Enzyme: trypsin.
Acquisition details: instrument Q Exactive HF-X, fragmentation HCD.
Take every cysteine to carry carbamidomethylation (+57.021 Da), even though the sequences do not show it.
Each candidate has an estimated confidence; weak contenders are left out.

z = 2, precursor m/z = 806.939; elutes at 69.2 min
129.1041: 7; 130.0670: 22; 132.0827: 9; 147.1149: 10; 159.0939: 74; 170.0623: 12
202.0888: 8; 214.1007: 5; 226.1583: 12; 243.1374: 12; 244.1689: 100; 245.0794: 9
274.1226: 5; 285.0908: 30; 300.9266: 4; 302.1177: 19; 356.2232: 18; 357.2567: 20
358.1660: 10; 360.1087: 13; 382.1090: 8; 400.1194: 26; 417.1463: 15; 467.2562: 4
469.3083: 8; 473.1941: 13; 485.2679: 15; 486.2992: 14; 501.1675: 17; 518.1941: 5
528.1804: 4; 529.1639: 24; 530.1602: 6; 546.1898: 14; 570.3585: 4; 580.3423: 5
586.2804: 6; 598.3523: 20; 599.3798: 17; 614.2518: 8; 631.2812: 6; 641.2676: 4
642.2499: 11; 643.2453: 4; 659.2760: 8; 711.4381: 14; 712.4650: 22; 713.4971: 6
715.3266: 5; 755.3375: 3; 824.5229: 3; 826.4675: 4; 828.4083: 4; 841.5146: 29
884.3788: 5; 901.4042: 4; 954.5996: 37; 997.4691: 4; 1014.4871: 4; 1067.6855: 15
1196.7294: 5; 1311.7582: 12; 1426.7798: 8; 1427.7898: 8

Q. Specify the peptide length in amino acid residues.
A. The peptide is 13 residues long.

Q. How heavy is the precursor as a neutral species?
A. The calculation (m/z − 1.00728) × 2 returns 1611.863 Da.

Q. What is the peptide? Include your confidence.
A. WDDELLELLEIPK (very strong)

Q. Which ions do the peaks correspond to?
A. 244.17 (y_2); 159.09 (imm W); 954.60 (y_8); 841.51 (y_7); 712.47 (y_6); 357.26 (y_3); 302.12 (b_2); 356.22 (int. ELL); 599.38 (y_5); 1067.69 (y_9); 485.27 (int. ELLE); 417.15 (b_3); 546.19 (b_4); 486.30 (y_4); 360.11 (int. DDE); 473.19 (int. DDEL); 226.16 (y_2-H2O); 243.14 (int. EL); 1311.76 (y_11); 147.11 (y_1); 358.17 (int. DEL); 245.08 (int. DE); 469.31 (int. LLEL); 659.28 (b_5); 1427.79 (y_12 isotope); 1426.78 (y_12); 129.10 (y_1-H2O); 631.28 (a_5); 518.19 (a_4); 1196.73 (y_10); 274.12 (a_2); 528.18 (b_4-H2O); 1014.49 (b_8); 641.27 (b_5-H2O); 901.40 (b_7)

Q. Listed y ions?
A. y1, y2, y3, y4, y5, y6, y7, y8, y9, y10, y11 and y12.

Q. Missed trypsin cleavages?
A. Missed sites: 0.

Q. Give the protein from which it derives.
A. Glycerol kinase (glpK, A0AAW8RBP6, Carnobacterium divergens), residues 199 to 211.